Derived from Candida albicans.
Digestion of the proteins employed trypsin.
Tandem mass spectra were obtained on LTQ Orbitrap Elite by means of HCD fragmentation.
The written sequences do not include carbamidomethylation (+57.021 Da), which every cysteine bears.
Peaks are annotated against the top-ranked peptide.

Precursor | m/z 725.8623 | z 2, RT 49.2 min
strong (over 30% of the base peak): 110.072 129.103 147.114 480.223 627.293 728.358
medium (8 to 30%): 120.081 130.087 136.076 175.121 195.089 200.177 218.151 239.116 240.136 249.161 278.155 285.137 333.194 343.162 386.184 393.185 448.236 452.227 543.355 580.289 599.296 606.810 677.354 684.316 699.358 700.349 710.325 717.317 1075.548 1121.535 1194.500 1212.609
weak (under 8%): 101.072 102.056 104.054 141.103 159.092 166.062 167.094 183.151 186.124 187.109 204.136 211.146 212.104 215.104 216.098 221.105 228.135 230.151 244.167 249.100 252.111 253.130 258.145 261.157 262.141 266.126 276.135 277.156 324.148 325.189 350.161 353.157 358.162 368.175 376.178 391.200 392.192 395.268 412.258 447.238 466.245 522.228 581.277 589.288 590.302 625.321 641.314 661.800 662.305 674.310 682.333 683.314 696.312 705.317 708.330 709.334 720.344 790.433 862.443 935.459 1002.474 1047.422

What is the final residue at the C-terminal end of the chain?
K (lysine).

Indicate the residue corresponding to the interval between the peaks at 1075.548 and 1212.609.
Gap of 137.061 observed, consistent with residue mass 137.059 for histidine (H).

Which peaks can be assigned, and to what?
102.056  imm E
104.054  imm M
110.072  imm H
129.103  y1-18
130.087  y1-17
147.114  y1
221.105  b2-18
228.135  int GGL
239.116  b2
278.155  y2
343.162  b7-18^2
358.162  b3-18
376.178  b3
393.185  y3
522.228  y4
589.288  b5
606.810  y11^2
862.443  y8
1075.548  y10
1212.609  y11

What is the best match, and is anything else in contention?
THHNVGGLLEDMK
Match confidence: almost certain

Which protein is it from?
GMP synthase [glutamine-hydrolyzing] (GUA1, Q5APF2), residues 362 to 374.

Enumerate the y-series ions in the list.
y1, y2, y3, y4, y8, y10 and y11.